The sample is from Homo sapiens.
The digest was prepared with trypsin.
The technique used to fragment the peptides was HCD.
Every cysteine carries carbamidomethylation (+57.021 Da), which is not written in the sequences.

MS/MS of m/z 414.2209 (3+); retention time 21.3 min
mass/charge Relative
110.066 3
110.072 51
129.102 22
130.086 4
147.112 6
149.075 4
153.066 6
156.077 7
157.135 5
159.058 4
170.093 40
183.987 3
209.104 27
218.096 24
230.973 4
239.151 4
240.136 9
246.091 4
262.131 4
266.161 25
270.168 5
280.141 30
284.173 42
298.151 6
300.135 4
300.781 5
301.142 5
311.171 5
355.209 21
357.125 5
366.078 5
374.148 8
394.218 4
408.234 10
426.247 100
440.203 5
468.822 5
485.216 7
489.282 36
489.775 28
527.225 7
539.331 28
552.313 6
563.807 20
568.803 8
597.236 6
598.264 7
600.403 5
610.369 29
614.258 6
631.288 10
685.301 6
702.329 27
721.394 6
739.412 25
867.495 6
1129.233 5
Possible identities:
1. NMQKEAIAAHK (prob. 0.99)
Mods: none | Chemical formula: C52H89N17O16S | Monoisotopic mass: 1239.6394 Da | Matched intensity: 77% | Source protein: E3 ubiquitin-protein ligase TRIM69 (TRIM69, Q86WT6) | Location: 183-193 | Neutral mass: 1239.641 Da
Assignments: {"y1": 147.112, "y2": 284.173, "y3": 355.209, "y4": 426.247, "y5": 539.331, "y5^2": 270.168, "y6": 610.369, "y7": 739.412, "y10^2": 563.807, "b2": 246.091, "b3": 374.148, "b5": 631.288, "b6": 702.329, "y1-H2O": 129.102, "y1-NH3": 130.086, "y2-H2O": 266.161, "y4-H2O": 408.234, "y7-H2O": 721.394, "y9-H2O^2": 489.282, "y9-NH3^2": 489.775, "b3-NH3": 357.125, "b4-NH3": 485.216, "b5-NH3": 614.258, "b6-NH3": 685.301, "a2": 218.096, "internal-AH": 209.104, "internal-AAH": 280.141, "imm. H": 110.072}